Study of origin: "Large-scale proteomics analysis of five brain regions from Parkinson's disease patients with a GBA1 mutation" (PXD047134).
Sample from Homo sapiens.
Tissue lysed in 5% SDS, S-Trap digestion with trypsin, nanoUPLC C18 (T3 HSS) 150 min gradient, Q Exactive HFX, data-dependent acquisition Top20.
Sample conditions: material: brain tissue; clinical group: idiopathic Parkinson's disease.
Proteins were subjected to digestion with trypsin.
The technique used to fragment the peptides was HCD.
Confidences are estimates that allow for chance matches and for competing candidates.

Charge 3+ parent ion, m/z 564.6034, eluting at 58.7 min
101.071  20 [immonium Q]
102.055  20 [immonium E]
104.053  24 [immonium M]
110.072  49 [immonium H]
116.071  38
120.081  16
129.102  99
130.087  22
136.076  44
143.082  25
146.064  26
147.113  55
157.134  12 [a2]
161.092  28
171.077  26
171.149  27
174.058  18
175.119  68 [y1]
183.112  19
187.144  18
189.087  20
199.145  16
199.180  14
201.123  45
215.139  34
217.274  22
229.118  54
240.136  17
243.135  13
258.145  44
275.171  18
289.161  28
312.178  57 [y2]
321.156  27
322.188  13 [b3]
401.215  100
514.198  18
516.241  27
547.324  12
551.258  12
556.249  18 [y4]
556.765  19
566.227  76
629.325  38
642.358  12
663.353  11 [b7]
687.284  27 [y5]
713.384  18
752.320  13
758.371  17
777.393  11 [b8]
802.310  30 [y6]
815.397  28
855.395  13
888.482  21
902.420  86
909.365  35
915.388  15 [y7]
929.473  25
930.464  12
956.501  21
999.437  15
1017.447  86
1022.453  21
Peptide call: LAHGGQVNLDMEDHR
How sure: very high
Error: +2.3 ppm
Explained intensity: 20%
Backbone bonds with an ion: 8 of 14
From protein: NSFL1 cofactor p47 (NSFL1C, Q9UNZ2)
Measured neutral mass: 1690.788 Da
Order not shown by the fragments: L1-H3, G4-V7, E12-D13